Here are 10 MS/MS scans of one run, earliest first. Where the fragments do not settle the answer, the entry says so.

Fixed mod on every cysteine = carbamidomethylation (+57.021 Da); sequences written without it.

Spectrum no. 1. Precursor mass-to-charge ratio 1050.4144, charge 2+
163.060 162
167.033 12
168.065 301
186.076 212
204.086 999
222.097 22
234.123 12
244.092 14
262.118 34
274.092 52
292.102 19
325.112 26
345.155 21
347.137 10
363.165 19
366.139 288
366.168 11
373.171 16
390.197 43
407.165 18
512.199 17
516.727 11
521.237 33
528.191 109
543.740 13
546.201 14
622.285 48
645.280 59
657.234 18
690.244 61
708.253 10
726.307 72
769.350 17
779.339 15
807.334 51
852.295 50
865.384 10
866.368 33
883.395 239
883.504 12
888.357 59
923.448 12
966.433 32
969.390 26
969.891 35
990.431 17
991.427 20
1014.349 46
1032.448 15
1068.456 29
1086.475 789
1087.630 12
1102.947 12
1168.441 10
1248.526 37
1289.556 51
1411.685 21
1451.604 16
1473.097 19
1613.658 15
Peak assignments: 390.197 = y3 +NEK | 521.237 = y4 +M | 622.285 = y5 +T | 769.350 = y6 +F | 262.118 = b2 +NF | 363.165 = b3 +T | 373.171 = y3-NH3 | 345.155 = b3-H2O | 234.123 = a2 | 168.065 = oxonium HexNAc-2H2O | 186.076 = oxonium HexNAc-H2O | 204.086 = oxonium HexNAc | 366.139 = oxonium HexHexNAc | 528.191 = oxonium Hex2HexNAc | 543.740 = Y1 2+ | 645.280 = Y2 2+ | 726.307 = Y3 2+ | 807.334 = Y4 2+ | 883.395 = Y0 | 888.357 = Y5 2+ | 1086.475 = Y1 | 1289.556 = Y2 | 1451.604 = Y3 | 1613.658 = Y4 | 244.092 = int(NE) | 347.137 = int(TMN)
Best hit: NFTMNEK, glycosylated (about 1216 Da of glycan, composition uncertain) (confidence 0.90)

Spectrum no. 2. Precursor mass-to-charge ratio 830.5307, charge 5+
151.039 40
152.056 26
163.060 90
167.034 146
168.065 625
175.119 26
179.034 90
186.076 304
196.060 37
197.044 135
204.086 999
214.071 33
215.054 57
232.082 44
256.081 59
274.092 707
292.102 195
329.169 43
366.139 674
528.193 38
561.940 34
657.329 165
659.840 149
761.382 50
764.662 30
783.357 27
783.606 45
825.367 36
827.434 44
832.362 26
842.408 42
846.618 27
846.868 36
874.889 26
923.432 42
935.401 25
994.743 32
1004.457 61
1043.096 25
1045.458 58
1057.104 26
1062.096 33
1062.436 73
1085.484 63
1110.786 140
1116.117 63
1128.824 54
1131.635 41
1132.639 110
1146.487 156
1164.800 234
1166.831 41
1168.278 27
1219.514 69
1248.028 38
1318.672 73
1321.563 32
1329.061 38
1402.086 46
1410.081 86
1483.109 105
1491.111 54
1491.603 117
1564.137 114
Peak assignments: -
Best hit: no confident match

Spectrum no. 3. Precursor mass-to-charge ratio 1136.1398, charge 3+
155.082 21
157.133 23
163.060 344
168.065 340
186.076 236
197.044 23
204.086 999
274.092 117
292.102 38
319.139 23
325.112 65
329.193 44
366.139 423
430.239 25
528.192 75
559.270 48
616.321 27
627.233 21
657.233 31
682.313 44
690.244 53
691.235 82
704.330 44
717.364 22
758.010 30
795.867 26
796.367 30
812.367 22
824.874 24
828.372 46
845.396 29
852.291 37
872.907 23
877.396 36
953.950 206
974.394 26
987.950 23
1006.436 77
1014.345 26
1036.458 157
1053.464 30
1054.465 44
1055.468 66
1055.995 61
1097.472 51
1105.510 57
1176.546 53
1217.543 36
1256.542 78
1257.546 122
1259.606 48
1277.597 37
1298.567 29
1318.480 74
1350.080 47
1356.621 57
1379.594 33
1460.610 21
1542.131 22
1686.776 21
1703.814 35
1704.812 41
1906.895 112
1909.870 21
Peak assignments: 329.193 = y3 +GPR | 430.239 = y4 +T | 616.321 = y5 +W | 717.364 = y6 +T | 877.396 = y7 +C | 1006.436 = y8 +E | 1105.510 = y9 +V | 1176.546 = y10 +A | 1277.597 = y11 +T | 1257.546 = b11-NH3 | 157.133 = a2 | 168.065 = oxonium HexNAc-2H2O | 186.076 = oxonium HexNAc-H2O | 204.086 = oxonium HexNAc | 366.139 = oxonium HexHexNAc | 528.192 = oxonium Hex2HexNAc | 758.010 = Y3 3+ | 953.950 = Y1 2+ | 1217.543 = Y4 2+ | 1298.567 = Y5 2+ | 1703.814 = Y0 | 1906.895 = Y1 | 155.082 = int(GP) | 1704.812 = Y0 isotope
Best hit: AINQTAVECTWTGPR carrying about 1703 Da of N-glycan of unsettled composition (confidence 0.90)

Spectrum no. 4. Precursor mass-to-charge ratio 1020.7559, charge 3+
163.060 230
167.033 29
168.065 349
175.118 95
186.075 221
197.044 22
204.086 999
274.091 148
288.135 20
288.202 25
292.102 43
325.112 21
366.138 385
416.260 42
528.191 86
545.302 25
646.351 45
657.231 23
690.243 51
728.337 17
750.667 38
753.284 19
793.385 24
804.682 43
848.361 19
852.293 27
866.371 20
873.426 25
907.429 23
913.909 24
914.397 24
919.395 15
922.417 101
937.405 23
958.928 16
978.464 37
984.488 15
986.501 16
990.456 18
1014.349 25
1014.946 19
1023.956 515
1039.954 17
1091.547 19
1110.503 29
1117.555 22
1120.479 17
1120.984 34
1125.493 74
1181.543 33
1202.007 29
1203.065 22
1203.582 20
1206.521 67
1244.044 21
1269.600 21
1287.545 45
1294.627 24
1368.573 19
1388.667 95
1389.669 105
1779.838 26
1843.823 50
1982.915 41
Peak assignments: 175.118 = y1 +R | 288.202 = y2 +I | 416.260 = y3 +Q | 545.302 = y4 +E | 646.351 = y5 +T | 793.385 = y6 +M[+15.9949] | 907.429 = y7 +N | 978.464 = y8 +A | 1091.547 = y9 +L | 753.284 = b7 | 866.371 = b8 +L | 937.405 = b9 +A | 288.135 = b3-H2O | 848.361 = b8-H2O | 919.395 = b9-H2O | 168.065 = oxonium HexNAc-2H2O | 186.075 = oxonium HexNAc-H2O | 204.086 = oxonium HexNAc | 366.138 = oxonium HexHexNAc | 528.191 = oxonium Hex2HexNAc | 750.667 = Y2 3+ | 804.682 = Y3 3+ | 922.417 = Y0 2+ | 1023.956 = Y1 2+ | 1125.493 = Y2 2+ | 1206.521 = Y3 2+ | 1287.545 = Y4 2+ | 1368.573 = Y5 2+ | 1843.823 = Y0
Best hit: GTFTDCALANM[+15.9949]TEQIR carrying about 1216 Da of N-glycan of unsettled composition (confidence 0.90)

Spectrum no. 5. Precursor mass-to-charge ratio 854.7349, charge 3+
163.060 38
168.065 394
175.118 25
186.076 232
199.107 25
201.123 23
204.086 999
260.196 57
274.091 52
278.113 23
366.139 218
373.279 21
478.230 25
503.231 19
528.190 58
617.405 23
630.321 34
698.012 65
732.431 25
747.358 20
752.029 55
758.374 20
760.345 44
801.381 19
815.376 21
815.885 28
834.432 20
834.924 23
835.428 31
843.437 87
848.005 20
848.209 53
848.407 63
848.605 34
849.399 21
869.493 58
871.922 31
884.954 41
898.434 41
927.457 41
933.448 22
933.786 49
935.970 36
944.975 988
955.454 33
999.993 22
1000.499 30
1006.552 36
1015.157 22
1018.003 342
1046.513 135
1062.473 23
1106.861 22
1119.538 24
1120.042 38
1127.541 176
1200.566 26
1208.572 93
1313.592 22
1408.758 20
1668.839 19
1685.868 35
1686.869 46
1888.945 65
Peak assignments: 260.196 = y2 +LK | 373.279 = y3 +L | 617.405 = y5 +IM | 732.431 = y6 +D | 869.493 = y7 +H | 1006.552 = y8 +H | 1408.758 = y12 | 278.113 = b2 +YN | 1313.592 = b11 | 168.065 = oxonium HexNAc-2H2O | 186.076 = oxonium HexNAc-H2O | 204.086 = oxonium HexNAc | 366.139 = oxonium HexHexNAc | 528.190 = oxonium Hex2HexNAc | 630.321 = Y1 3+ | 698.012 = Y2 3+ | 752.029 = Y3 3+ | 843.437 = Y0 2+ | 944.975 = Y1 2+ | 1018.003 = Y1+Fuc 2+ | 1046.513 = Y2 2+ | 1119.538 = Y2+Fuc 2+ | 1127.541 = Y3 2+ | 1208.572 = Y4 2+ | 1685.868 = Y0 | 1888.945 = Y1 | 503.231 = int(LHHD) | 1120.042 = Y2+Fuc 2+ isotope | 1686.869 = Y0 isotope
Best hit: YN[+876.3223]TSTLHHDIMLLK (confidence 0.90)
Share of listed intensity explained: 80%

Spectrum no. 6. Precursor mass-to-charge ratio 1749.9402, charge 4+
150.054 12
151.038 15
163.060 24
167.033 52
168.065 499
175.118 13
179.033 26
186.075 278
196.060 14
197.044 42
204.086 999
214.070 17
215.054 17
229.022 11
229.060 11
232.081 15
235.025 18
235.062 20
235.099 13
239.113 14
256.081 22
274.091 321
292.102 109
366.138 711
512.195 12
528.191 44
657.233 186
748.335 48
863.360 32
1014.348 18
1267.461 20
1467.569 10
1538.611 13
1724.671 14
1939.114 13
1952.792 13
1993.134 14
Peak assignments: -
Best hit: no peptide assigned

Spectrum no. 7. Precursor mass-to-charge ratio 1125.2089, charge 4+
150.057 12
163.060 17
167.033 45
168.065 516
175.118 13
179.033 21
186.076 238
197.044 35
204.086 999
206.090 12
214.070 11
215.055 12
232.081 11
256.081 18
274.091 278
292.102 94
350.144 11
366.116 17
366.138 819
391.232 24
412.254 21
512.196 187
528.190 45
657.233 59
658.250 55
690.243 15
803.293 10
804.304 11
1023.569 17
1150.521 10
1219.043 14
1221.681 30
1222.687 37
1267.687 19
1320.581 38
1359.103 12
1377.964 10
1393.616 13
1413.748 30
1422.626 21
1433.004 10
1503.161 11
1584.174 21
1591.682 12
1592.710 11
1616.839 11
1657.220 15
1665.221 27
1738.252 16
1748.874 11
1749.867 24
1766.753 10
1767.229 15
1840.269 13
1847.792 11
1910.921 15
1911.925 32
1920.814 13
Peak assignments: -
Best hit: unknown

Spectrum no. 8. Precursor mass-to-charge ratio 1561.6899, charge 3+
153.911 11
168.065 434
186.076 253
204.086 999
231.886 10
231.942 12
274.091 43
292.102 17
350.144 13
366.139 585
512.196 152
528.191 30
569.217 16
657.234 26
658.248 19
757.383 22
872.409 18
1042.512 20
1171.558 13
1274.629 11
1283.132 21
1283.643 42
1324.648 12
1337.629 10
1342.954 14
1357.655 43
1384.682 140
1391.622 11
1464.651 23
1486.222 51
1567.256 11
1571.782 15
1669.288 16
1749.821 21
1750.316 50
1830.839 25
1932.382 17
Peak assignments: 757.383 = y7 | 872.409 = y8 +D | 1042.512 = y10 +GI | 1171.558 = y11 +E | 1357.655 = y13 +SV | 1571.782 = y15 +TI | 168.065 = oxonium HexNAc-2H2O | 186.076 = oxonium HexNAc-H2O | 204.086 = oxonium HexNAc | 366.139 = oxonium HexHexNAc | 512.196 = oxonium HexHexNAcFuc | 528.191 = oxonium Hex2HexNAc | 1283.132 = Y0 2+ | 1384.682 = Y1 2+ | 1486.222 = Y2 2+ | 1567.256 = Y3 2+ | 1283.643 = Y0 2+ isotope
Best hit: DLQGNPIANATISVEGIDHDVTSAK, glycosylated (about 2118 Da of glycan, composition uncertain) (confidence 0.90)

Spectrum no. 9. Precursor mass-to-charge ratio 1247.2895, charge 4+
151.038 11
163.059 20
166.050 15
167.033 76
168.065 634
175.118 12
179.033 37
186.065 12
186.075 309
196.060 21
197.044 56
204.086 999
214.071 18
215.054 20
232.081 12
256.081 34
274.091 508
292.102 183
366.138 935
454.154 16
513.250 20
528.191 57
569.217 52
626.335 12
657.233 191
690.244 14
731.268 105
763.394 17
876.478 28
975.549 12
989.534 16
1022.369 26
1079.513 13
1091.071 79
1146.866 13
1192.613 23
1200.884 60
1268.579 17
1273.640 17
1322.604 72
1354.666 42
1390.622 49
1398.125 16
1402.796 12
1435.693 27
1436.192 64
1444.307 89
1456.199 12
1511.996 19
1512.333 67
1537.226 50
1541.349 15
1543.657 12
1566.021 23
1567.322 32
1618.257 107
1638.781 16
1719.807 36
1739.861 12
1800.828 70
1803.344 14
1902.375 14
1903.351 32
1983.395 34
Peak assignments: 175.118 = y1 +R | 513.250 = y4 +SHN | 626.335 = y5 +L | 763.394 = y6 +H | 876.478 = y7 +L | 975.549 = y8 +V | 1402.796 = y12 | 168.065 = oxonium HexNAc-2H2O | 186.075 = oxonium HexNAc-H2O | 204.086 = oxonium HexNAc | 274.091 = oxonium NeuAc-H2O | 292.102 = oxonium NeuAc | 366.138 = oxonium HexHexNAc | 528.191 = oxonium Hex2HexNAc | 657.233 = oxonium HexHexNAcNeuAc | 989.534 = Y0 2+ | 1091.071 = Y1 2+ | 1192.613 = Y2 2+ | 1273.640 = Y3 2+ | 1354.666 = Y4 2+ | 1435.693 = Y5 2+ | 1436.192 = Y5 2+ isotope
Best hit: NSFNISNLLVLHLSHNR with an N-glycan of about 3008 Da, composition not settled (confidence 0.90)

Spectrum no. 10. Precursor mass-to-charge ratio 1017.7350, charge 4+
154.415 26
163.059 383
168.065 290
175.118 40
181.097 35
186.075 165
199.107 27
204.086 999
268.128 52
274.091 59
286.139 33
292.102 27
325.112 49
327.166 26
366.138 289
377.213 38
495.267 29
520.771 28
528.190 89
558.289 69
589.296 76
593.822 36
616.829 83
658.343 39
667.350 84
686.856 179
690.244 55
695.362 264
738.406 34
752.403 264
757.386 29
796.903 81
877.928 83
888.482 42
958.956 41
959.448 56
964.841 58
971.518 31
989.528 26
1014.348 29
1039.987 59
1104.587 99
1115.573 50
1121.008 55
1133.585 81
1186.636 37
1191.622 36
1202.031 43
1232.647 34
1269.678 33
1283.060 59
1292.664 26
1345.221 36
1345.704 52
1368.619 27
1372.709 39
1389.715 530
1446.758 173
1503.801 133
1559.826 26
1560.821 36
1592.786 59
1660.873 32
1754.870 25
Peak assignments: 175.118 = y1 +R | 377.213 = y3 +TT | 1186.636 = y11 | 593.822 = y11 2+ | 589.296 = b6 | 888.482 = b9 +VSL | 989.528 = b10 +T | 1133.585 = b12 +SG | 1232.647 = b13 +V | 1503.801 = b16 +TGI | 757.386 = b8-H2O | 971.518 = b10-H2O | 1115.573 = b12-H2O | 1372.709 = b15-H2O | 168.065 = oxonium HexNAc-2H2O | 186.075 = oxonium HexNAc-H2O | 204.086 = oxonium HexNAc | 366.138 = oxonium HexHexNAc | 528.190 = oxonium Hex2HexNAc | 964.841 = Y1 3+ | 1345.221 = Y0 2+ | 1446.758 = Y1 2+ | 181.097 = int(PT-H2O) | 199.107 = int(PT) | 268.128 = int(PTS-H2O) | 286.139 = int(PTS)
Best hit: VPTSGFVSLTSGVTGIPTSPVTNLTTR with an N-glycan of about 1378 Da, composition not settled (confidence 0.90)

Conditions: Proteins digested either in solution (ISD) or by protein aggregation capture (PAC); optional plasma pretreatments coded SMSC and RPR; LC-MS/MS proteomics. Protease for the digest: trypsin. Fragmentation type: HCD.